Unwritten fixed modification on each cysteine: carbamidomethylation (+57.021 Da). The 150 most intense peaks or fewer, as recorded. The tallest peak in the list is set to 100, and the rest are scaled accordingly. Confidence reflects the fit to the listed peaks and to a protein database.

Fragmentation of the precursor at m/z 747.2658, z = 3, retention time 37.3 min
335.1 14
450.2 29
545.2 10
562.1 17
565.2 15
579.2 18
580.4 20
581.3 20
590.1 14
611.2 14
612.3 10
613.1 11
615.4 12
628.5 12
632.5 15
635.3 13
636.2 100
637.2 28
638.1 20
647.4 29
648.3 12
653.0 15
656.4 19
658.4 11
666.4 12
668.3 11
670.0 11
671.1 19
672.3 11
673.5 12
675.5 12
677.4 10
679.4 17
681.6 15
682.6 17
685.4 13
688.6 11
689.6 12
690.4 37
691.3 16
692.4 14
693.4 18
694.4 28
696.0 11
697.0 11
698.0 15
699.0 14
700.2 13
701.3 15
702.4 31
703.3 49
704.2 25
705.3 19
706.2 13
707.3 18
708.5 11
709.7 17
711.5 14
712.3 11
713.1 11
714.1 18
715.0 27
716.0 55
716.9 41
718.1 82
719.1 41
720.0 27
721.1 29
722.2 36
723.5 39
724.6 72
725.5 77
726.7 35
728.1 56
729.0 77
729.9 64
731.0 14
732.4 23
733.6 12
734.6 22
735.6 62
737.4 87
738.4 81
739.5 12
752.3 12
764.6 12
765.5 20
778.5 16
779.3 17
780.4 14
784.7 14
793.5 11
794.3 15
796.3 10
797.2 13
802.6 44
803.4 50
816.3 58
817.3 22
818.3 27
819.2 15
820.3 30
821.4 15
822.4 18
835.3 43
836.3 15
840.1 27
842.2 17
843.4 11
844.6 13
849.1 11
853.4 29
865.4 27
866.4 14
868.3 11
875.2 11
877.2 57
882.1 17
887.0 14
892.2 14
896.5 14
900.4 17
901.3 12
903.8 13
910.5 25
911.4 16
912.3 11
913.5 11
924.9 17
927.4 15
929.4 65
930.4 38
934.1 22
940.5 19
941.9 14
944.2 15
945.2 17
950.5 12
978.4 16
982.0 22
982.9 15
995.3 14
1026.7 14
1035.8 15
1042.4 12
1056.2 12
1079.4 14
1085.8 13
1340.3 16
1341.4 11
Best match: CVNGMCICDDDYTGEDCR - 99%
Modifications: only the fixed ones
Theoretical neutral mass: 2238.7745 Da
Matched intensity: 18%
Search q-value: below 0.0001
Measured neutral mass: 2238.776 Da
Annotation:
335.1 y2
450.2 y3
562.1 b5 or y4-NH3
579.2 y4
636.2 y5
637.2 y5 M+1
703.3 y11++
722.2 b6
737.4 y6
752.3 b12++
802.6 b13++
835.3 b7
836.3 b7 M+1
840.1 y13++
900.4 y7
901.3 y7 M+1
934.1 y15++
995.3 b8
1340.3 b11
1341.4 b11 M+1

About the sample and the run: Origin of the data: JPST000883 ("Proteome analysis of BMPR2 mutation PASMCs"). Origin (species): Mus musculus. Experimental condition: material: pulmonary artery smooth muscle cells; genotype: BMPR2 mutant, PERK conditional knockout; treatment: hypoxia. The digestion used trypsin. Mass spectrometer: Orbitrap Fusion ETD. Low-resolution MS/MS; allow 0.5 m/z on fragment masses.